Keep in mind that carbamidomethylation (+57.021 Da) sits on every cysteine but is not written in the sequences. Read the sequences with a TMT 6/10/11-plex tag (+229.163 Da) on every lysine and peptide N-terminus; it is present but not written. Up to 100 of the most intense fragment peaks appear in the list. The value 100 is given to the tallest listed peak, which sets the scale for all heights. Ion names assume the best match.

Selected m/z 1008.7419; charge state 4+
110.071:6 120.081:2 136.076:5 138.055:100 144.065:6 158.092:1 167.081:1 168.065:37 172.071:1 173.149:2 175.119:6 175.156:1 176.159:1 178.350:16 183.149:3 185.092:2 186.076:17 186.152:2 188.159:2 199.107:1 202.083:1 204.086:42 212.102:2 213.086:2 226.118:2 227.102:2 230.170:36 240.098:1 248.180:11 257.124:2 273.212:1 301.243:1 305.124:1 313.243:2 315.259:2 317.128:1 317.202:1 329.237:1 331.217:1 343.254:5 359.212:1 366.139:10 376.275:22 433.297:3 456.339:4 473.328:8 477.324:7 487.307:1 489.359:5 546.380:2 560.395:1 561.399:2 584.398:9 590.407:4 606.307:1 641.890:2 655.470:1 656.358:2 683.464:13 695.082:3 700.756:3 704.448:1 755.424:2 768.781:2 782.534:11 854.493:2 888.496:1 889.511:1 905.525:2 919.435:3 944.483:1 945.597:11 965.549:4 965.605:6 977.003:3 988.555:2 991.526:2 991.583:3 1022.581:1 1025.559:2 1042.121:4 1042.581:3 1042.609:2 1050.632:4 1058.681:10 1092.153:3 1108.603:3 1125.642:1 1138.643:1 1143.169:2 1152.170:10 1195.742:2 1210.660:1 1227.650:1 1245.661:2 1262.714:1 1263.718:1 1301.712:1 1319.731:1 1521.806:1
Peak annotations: 376.275 (y1 +K); 477.324 (y2 +T); 590.407 (y3 +I); 704.448 (y4 +N); 905.525 (y6 +SN); 1042.581 (y7 +H); 343.254 (b1 +L); 456.339 (b2 +L); 584.398 (b3 +Q); 683.464 (b4 +V); 782.534 (b5 +V); 945.597 (b6 +Y); 1058.681 (b7 +L); 1195.742 (b8 +H); 641.890 (b9(2+) +S); 888.496 (y6-NH3); 1025.559 (y7-NH3); 1138.643 (y8-NH3); 1301.712 (y9-NH3); 854.493 (b13-NH3(2+)); 315.259 (a1); 655.470 (a4); 138.055 (HexNAc fragment); 144.065 (HexNAc fragment); 168.065 (HexNAc-2H2O); 186.076 (HexNAc-H2O); 204.086 (HexNAc); 366.139 (HexHexNAc); 700.756 (Y0(3+)); 1050.632 (Y0(2+)); 1152.170 (Y1(2+)); 202.083 (SN internal); 110.071 (imm H); 136.076 (imm Y); 230.170 (tag ion)
Match: LLQVVYLHSNNITK carrying about 1931 Da of N-glycan of unsettled composition, taking the precursor as the M+1 isotope peak (strong)
Precursor neutral mass: 4030.938 Da

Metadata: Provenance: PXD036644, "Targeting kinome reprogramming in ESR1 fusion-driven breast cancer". Species listed for the study: Homo sapiens and Mus musculus. Digested with trypsin. Precursors were fragmented using HCD; instrument: LTQ Orbitrap.